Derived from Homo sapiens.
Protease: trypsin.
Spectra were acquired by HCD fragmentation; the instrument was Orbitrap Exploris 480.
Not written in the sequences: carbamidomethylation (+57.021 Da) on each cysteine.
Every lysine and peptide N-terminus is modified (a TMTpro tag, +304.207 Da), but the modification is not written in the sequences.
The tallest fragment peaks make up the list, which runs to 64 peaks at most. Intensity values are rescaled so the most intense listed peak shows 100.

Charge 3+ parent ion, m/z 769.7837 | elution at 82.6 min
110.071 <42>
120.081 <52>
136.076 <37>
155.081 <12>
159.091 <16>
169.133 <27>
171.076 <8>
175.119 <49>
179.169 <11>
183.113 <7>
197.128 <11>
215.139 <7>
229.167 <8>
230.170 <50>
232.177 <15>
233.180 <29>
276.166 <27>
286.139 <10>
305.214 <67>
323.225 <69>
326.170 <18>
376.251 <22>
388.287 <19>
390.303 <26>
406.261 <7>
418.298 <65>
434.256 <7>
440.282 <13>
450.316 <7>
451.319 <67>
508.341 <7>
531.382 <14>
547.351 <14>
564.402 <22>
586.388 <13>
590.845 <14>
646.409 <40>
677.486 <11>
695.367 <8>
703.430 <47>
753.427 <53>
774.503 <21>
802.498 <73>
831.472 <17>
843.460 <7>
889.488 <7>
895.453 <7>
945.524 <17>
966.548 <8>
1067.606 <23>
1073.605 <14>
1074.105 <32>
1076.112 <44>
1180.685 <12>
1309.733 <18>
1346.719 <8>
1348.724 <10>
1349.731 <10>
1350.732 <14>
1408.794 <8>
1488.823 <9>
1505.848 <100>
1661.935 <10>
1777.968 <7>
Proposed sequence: IIDGVPVEITEKETR
Certainty: 99%
Also possible: none in contention
Modifications: only the fixed ones
Chemical formula: C90[13C]14H177N21[15N]4O32
Share of listed intensity explained: 52%
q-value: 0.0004
Source protein: Periostin (POSTN, Q15063)
Location: 736-750
Species: Homo sapiens
Fragment annotation:
y1 +R 175.12
y2 +T 276.17
y5 +EKE 966.55
y6 +T 1067.61
y7 +I 1180.69
y7++ 590.85
y8 +E 1309.73
y9 +V 1408.79
y10 +P 1505.85
y10++ 753.43
y12 +GV 1661.94
y12++ 831.47
y14++ +ID 945.52
b1 +I 418.30
b2 +I 531.38
b3 +D 646.41
b4 +G 703.43
b5 +V 802.50
y10-NH3 1488.82
a1 390.30
a5 774.50
int(VP-CO) 169.13
int(VP) 197.13
int(IT) 215.14
int(IDG) 286.14
int(PVE) 326.17
whole tag 305.21